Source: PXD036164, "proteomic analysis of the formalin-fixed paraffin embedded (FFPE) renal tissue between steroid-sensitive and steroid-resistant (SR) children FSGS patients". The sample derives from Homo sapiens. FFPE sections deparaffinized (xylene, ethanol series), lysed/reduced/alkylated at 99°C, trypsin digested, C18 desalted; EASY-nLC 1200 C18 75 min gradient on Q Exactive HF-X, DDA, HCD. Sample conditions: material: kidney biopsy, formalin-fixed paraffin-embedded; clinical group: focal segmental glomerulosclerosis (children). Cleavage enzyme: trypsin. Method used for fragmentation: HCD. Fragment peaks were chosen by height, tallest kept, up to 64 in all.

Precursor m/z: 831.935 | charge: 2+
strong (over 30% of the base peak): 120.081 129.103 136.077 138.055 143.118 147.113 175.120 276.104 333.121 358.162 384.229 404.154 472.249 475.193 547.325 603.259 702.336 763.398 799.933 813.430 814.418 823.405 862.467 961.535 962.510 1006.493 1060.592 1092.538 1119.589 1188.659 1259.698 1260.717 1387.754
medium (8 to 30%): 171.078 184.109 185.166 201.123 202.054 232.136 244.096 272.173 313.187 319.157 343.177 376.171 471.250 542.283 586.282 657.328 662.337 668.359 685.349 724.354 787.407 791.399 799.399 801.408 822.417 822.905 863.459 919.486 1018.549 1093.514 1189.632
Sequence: [Carbamidomethyl]-AM[Oxidation]GAAQVVVTDLSATR
Probability correct: 90%
Other candidates: none
Modified residues: carbamidomethylation on the N-terminus and oxidation on M2
Formula: C68H119N21O25S
Intensity explained: 43%
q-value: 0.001
Species: Homo sapiens
Observed mass: 1661.855 Da
Ions assigned:
175.12	y1
276.10	b2
333.12	b3
404.15	b4
475.19	b5
547.33	y5
603.26	b6
662.34	y6
702.34	b7
763.40	y7
799.93	parent-CH4SO++
801.41	b8
823.41	parent-NH3++
862.47	y8
961.54	y9
1060.59	y10
1188.66	y11
1259.70	y12
1387.75	y14